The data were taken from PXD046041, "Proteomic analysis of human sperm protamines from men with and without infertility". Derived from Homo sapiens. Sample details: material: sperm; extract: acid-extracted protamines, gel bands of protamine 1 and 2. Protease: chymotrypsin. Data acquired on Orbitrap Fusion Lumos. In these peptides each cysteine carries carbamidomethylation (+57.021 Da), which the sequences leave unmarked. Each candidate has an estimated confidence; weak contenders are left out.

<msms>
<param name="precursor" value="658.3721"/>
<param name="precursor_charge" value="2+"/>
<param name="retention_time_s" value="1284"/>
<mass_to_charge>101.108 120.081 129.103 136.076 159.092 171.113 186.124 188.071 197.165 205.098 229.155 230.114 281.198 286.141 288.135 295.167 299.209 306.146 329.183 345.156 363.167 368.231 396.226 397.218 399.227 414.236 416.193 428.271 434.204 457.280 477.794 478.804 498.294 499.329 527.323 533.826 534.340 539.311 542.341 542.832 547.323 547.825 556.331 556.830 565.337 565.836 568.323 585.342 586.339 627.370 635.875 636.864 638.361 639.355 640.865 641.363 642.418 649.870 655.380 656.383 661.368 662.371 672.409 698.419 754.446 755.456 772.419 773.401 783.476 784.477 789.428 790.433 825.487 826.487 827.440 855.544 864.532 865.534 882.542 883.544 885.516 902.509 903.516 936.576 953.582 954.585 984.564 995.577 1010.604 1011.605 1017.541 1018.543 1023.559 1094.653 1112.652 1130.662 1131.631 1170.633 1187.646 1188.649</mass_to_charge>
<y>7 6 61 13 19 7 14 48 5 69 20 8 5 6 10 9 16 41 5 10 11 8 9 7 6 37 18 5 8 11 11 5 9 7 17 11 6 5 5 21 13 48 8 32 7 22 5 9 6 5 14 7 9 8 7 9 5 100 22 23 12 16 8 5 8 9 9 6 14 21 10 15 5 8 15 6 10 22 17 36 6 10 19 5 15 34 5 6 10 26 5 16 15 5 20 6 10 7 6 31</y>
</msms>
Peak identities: [(205.10, "y_1"), (306.15, "y_2"), (363.17, "y_3"), (434.20, "y_4"), (661.37, "y_6"), (789.43, "y_7"), (902.51, "y_8"), (1017.54, "y_9"), (1187.65, "y_11"), (186.12, "b_2"), (299.21, "b_3"), (414.24, "b_4"), (527.32, "b_5"), (655.38, "b_6"), (783.48, "b_7"), (882.54, "b_8"), (953.58, "b_9"), (1010.60, "b_10"), (556.33, "b_11²⁺"), (288.14, "y_2-H2O"), (345.16, "y_3-H2O"), (416.19, "y_4-H2O"), (281.20, "b_3-H2O"), (396.23, "b_4-H2O"), (864.53, "b_8-H2O"), (547.32, "b_11-H2O²⁺"), (101.11, "a_1"), (499.33, "a_5"), (230.11, "internal AGT"), (286.14, "internal GLD"), (329.18, "internal VAGT"), (399.23, "internal GLDI"), (159.09, "W immonium")]
Possible sequences:
1. KGLDIQKVAGTW [99%]
Molecular formula: C60H98N16O17; Calculated mass: 1314.7296 Da; Precursor mass error: +0.0 ppm; Matched intensity: 32%; Bonds covered: 11 of 11; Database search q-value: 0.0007; Organism: Bos taurus; Precursor neutral mass: 1314.730 Da; Specificity: one end was not made by the enzyme; Residues the ladder does not order: none